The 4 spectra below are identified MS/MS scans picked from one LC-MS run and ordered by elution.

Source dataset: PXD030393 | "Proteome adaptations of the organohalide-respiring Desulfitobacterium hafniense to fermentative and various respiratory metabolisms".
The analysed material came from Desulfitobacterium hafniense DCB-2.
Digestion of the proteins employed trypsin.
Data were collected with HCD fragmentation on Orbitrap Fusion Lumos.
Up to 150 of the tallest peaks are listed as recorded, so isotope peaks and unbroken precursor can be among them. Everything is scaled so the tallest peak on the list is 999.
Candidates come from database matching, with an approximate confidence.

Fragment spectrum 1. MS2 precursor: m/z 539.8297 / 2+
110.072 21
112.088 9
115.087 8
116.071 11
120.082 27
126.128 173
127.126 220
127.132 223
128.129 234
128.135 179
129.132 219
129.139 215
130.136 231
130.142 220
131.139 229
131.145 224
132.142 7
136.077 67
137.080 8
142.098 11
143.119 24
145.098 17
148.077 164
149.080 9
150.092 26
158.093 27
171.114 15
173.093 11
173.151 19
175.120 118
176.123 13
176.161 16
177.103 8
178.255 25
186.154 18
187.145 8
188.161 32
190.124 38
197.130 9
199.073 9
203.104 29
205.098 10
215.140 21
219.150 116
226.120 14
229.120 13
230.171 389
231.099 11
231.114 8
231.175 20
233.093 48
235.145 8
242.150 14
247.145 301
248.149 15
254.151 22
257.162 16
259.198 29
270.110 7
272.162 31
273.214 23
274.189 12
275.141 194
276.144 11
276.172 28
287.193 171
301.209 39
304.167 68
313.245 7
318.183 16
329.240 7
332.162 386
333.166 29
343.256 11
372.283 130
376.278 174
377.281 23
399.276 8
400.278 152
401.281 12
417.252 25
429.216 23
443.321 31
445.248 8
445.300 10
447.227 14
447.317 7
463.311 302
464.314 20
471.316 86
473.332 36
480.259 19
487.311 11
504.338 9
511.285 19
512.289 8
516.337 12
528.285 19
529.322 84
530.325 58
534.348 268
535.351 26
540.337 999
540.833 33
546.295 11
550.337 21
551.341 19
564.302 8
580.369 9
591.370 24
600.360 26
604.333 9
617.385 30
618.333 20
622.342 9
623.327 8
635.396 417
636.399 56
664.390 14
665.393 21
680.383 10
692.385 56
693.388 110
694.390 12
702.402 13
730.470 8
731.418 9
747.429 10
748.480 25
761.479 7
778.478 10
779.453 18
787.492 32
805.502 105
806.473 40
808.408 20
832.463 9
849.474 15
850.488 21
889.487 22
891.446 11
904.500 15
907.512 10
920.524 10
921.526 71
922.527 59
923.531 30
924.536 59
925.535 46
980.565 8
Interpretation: (+229.16)-AVEYIVR
Estimated confidence: 0.90
Chemical formula: C47[13C]4H84N11[15N]O13
Matched intensity: 38%
Protein match: Stage 0 sporulation protein A homolog (Dhaf_0287, B8G0T6)
Measured neutral mass: 1077.645 Da
Order not fixed by the main ion series: none
Peaks accounted for:
  112.088 immonium R-NH3
  126.128 reporter
  127.126 reporter
  127.132 reporter
  128.129 reporter
  128.135 reporter
  129.132 reporter
  129.139 reporter
  130.136 reporter
  130.142 reporter
  131.139 reporter
  131.145 reporter
  132.142 reporter iso1
  136.077 immonium Y
  137.080 immonium Y iso1
  158.093 y1-NH3
  175.120 y1
  176.123 y1 iso1
  230.171 whole tag
  231.175 whole tag iso1
  257.162 y2-NH3
  273.214 a1
  274.189 y2
  301.209 b1
  372.283 a2
  400.278 b2
  401.281 b2 iso1
  529.322 b3
  530.325 b3 iso1
  550.337 y4
  664.390 a4
  692.385 b4

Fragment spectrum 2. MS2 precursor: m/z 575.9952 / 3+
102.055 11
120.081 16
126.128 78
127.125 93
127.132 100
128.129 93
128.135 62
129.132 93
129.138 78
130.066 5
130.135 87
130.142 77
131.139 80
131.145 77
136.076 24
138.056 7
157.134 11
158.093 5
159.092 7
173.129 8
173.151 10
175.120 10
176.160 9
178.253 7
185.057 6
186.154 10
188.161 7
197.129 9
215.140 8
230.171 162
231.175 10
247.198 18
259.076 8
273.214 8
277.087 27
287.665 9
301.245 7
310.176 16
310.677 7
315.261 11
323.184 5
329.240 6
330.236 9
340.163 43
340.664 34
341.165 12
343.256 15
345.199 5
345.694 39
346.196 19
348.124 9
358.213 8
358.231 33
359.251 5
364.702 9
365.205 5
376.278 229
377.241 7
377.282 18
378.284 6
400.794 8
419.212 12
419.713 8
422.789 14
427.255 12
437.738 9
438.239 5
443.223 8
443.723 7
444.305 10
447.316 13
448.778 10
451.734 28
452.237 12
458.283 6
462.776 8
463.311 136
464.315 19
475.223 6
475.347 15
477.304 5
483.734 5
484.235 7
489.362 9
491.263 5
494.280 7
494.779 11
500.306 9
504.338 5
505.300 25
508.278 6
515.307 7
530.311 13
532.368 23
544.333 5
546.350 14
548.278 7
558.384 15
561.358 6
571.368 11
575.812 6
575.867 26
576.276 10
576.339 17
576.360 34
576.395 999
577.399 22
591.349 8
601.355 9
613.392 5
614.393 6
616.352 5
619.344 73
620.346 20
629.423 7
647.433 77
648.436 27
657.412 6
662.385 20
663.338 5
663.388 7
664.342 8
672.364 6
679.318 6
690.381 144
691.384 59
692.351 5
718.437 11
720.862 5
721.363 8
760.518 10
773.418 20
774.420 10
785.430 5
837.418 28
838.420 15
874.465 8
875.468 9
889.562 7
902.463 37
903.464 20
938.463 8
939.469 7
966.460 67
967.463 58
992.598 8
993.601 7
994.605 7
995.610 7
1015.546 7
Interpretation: (+229.16)-QFNAM(+15.99)ELALSK(+229.16)
Estimated confidence: 0.99
Chemical formula: C71[13C]8H130N16[15N]2O22S
Matched intensity: 55%
Protein match: Flagellar hook-associated protein 2 (Dhaf_4166, B8FTT2)
Measured neutral mass: 1724.964 Da
Order not fixed by the main ion series: A8-L9
Peaks accounted for:
  102.055 immonium E
  120.081 immonium F
  126.128 reporter
  127.125 reporter
  127.132 reporter
  128.129 reporter
  128.135 reporter
  129.132 reporter
  129.138 reporter
  130.135 reporter
  130.142 reporter
  131.139 reporter
  131.145 reporter
  230.171 whole tag
  231.175 whole tag iso1
  259.076 int M(+15.99)E-H2O
  277.087 int M(+15.99)E
  330.236 a1
  348.124 int AM(+15.99)E
  358.231 b1
  359.251 y1-NH3
  376.278 y1
  377.282 y1 iso1
  378.284 y1 iso2
  427.255 int ELAL
  463.311 y2
  464.315 y2 iso1
  477.304 a2
  505.300 b2
  558.384 y3-H2O
  591.349 a3
  619.344 b3
  620.346 b3 iso1
  629.423 y4-H2O
  647.433 y4
  648.436 y4 iso1
  662.385 a4
  663.388 a4 iso1
  690.381 b4
  691.384 b4 iso1
  760.518 y5
  773.418 b5-CH4SO
  774.420 b5-CH4SO iso1
  837.418 b5
  838.420 b5 iso1
  889.562 y6
  902.463 b6-CH4SO
  903.464 b6-CH4SO iso1
  938.463 a6
  939.469 a6 iso1
  966.460 b6
  967.463 b6 iso1
  1015.546 b7-CH4SO

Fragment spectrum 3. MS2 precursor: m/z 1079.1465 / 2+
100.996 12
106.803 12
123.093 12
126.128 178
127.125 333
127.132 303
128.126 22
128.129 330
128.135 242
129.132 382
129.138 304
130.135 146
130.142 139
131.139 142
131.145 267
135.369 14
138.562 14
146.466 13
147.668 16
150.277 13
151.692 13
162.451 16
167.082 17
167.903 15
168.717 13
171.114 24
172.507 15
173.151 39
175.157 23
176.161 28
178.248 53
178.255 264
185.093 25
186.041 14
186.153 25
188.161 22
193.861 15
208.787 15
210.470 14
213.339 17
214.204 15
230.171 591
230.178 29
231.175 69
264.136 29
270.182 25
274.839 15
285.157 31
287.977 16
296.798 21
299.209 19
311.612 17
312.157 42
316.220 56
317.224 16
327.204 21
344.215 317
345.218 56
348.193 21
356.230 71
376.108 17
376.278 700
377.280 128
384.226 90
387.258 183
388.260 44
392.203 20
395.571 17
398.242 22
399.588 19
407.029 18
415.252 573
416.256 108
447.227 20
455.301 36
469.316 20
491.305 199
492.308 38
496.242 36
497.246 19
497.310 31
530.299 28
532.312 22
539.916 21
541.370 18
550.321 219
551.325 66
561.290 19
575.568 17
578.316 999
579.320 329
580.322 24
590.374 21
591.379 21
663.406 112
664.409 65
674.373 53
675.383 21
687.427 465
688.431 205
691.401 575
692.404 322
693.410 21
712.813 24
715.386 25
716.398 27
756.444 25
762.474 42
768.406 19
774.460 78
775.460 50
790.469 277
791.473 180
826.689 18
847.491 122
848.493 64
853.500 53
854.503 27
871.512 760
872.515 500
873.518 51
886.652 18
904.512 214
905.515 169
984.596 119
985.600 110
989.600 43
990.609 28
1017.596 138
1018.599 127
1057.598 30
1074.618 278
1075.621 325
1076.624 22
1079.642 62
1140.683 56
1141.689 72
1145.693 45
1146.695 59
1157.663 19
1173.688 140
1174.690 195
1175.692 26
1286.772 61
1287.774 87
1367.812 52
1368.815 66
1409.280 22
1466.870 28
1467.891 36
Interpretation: (+229.16)-NAYIVGGLGVIPSPVDK(+229.16)
Estimated confidence: 0.99
Chemical formula: C94[13C]8H167N21[15N]2O27
Matched intensity: 89%
Protein match: Ig domain protein (Dhaf_4481, B8FWI4)
Measured neutral mass: 2156.278 Da
Order not fixed by the main ion series: none
Peaks accounted for:
  126.128 reporter
  127.125 reporter
  127.132 reporter
  128.126 reporter
  128.129 reporter
  128.135 reporter
  129.132 reporter
  129.138 reporter
  130.135 reporter
  130.142 reporter
  131.139 reporter
  131.145 reporter
  167.082 int PS-H2O
  171.114 int GL
  185.093 int PS
  230.171 whole tag
  231.175 whole tag iso1
  270.182 int IVG
  285.157 int GGLG
  312.157 int PVD
  316.220 a1
  317.224 a1 iso1
  327.204 int IVGG
  344.215 b1
  345.218 b1 iso1
  348.193 int AYI
  376.278 y1
  377.280 y1 iso1
  387.258 a2
  388.260 a2 iso1
  415.252 b2
  416.256 b2 iso1
  491.305 y2
  492.308 y2 iso1
  496.242 int PSPVD
  497.246 int PSPVD iso1
  550.321 a3
  551.325 a3 iso1
  561.290 b3-NH3
  578.316 b3
  579.320 b3 iso1
  580.322 b3 iso2
  590.374 y3
  663.406 a4
  664.409 a4 iso1
  674.373 b4-NH3
  687.427 y4
  688.431 y4 iso1
  691.401 b4
  692.404 b4 iso1
  693.410 b4 iso2
  756.444 y5-H2O
  762.474 a5
  774.460 y5
  775.460 y5 iso1
  790.469 b5
  791.473 b5 iso1
  847.491 b6
  848.493 b6 iso1
  853.500 y6-H2O
  854.503 y6-H2O iso1
  871.512 y6
  872.515 y6 iso1
  873.518 y6 iso2
  904.512 b7
  905.515 b7 iso1
  984.596 y7
  985.600 y7 iso1
  989.600 a8
  990.609 a8 iso1
  1017.596 b8
  1018.599 b8 iso1
  1057.598 b9-NH3
  1074.618 b9
  1075.621 b9 iso1
  1076.624 b9 iso2
  1140.683 y9
  1141.689 y9 iso1
  1145.693 a10
  1146.695 a10 iso1
  1173.688 b10
  1174.690 b10 iso1
  1175.692 b10 iso2
  1286.772 b11
  1287.774 b11 iso1
  1367.812 y12
  1368.815 y12 iso1

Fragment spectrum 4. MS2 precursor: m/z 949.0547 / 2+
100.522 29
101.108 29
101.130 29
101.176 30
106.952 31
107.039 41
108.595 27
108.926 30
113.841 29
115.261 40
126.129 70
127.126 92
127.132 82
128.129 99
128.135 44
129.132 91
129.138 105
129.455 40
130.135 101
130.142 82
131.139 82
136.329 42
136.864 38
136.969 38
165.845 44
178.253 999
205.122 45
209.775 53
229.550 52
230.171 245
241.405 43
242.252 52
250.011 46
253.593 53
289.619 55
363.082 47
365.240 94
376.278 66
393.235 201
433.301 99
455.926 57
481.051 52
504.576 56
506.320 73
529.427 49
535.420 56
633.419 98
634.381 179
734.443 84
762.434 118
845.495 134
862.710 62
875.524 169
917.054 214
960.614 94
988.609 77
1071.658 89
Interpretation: (+229.16)-YLQQLIM(+15.99)ESLGK(+229.16)
Estimated confidence: 0.99
Chemical formula: C80[13C]8H147N17[15N]2O24S
Matched intensity: 54%
Protein match: Glucose-6-phosphate isomerase (pgi, B8G1G1)
Measured neutral mass: 1896.095 Da
Order not fixed by the main ion series: M7-E8, S9-L10
Peaks accounted for:
  126.129 reporter
  127.126 reporter
  127.132 reporter
  128.129 reporter
  128.135 reporter
  129.132 reporter
  129.138 reporter
  130.135 reporter
  130.142 reporter
  131.139 reporter
  230.171 whole tag
  365.240 a1
  376.278 y1
  393.235 b1
  433.301 y2
  506.320 b2
  633.419 y4
  634.381 b3
  734.443 a4
  762.434 b4
  845.495 y6-CH4SO
  875.524 b5
  917.054 prec-CH4SO 2+
  960.614 a6
  988.609 b6